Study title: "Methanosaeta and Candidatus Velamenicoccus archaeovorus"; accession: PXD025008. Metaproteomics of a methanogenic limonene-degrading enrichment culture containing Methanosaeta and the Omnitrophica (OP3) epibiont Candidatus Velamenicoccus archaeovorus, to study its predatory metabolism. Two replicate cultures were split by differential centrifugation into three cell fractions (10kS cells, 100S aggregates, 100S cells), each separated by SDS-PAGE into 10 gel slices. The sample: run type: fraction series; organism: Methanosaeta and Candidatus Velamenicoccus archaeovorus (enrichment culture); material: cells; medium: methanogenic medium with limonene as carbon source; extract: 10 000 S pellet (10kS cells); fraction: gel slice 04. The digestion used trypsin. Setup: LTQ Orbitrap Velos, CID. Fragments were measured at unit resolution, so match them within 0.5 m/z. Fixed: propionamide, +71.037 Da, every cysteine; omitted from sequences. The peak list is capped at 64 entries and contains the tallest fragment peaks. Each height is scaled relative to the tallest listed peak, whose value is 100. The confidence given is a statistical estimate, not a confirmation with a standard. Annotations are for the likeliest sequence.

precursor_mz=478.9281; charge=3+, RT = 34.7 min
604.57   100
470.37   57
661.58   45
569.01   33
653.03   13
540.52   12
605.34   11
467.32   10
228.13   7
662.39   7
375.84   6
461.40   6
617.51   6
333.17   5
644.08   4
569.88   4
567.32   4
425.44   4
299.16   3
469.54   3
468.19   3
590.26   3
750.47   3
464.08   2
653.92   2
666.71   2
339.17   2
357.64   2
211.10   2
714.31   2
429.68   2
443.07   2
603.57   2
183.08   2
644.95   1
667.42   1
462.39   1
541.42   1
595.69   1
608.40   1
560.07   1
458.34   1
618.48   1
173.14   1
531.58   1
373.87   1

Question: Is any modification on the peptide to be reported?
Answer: No, none.

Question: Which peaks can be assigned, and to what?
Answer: b2-NH3 211.10, b2 228.13, b3 299.16, b4-NH3 339.17, y6^2 375.84, y7^2 425.44, b5-H2O or y8-NH3^2 467.32, y9^2 540.52, y10^2 569.01, y11^2 604.57, y12^2 661.58, y6 750.47

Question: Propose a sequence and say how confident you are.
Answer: {"INAGETVFNSVKR": "99%"}

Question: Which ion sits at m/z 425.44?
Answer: m/z 425.44 corresponds to y7^2, i.e. the last 7 residues (VFNSVKR), charge 2+.

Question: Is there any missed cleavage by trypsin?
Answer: No cut occurred after K12, so the count is 1.

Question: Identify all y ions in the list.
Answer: y6, y7, y9, y10, y11 and y12.